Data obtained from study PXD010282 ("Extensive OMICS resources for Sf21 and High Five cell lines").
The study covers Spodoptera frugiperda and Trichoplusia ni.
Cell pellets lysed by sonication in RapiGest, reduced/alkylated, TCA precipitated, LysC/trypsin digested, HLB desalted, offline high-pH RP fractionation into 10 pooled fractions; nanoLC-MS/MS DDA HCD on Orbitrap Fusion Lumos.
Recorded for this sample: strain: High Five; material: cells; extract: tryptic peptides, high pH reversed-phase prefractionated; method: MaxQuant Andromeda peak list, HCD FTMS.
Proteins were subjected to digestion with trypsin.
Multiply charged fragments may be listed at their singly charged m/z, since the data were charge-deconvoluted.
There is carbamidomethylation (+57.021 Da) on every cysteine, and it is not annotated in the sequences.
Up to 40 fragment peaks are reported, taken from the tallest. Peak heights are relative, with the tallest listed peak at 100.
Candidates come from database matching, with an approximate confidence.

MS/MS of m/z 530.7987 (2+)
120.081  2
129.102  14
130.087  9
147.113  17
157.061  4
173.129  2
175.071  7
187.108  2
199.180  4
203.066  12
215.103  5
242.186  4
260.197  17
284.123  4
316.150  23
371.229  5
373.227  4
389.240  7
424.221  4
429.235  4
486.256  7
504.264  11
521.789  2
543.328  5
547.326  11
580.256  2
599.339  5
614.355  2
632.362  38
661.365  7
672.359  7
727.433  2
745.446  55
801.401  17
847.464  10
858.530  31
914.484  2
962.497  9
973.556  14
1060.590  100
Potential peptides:
#1 SDILKDELK (0.99)
Elemental formula: C46H81N11O17 | Precursor mass error: +1.6 ppm | Intensity explained: 85% | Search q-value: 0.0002 | Source protein: Peptide-N(4)-(N-acetyl-beta-glucosaminyl)asparagine amidase (LOC113502704, A0A7E5WHF5) | Position in protein: 48-56 | Organism: Trichoplusia ni | Neutral mass: 1059.583 Da | Order not fixed by the main ion series: none
Peak annotations:
y1-H2O: 129.102
y1-NH3: 130.087
y1: 147.113
a2: 175.071
b2: 203.066
y2-H2O: 242.186
y2: 260.197
b3: 316.150
y3-H2O: 371.229
y6++: 373.227
y3: 389.240
b4: 429.235
y4-H2O: 486.256
y4: 504.264
prec-H2O++: 521.789
y5-H2O: 614.355
y5: 632.362
b6: 672.359
y6-H2O: 727.433
y6: 745.446
b7: 801.401
y7: 858.530
b8: 914.484
y8: 973.556
prec: 1060.590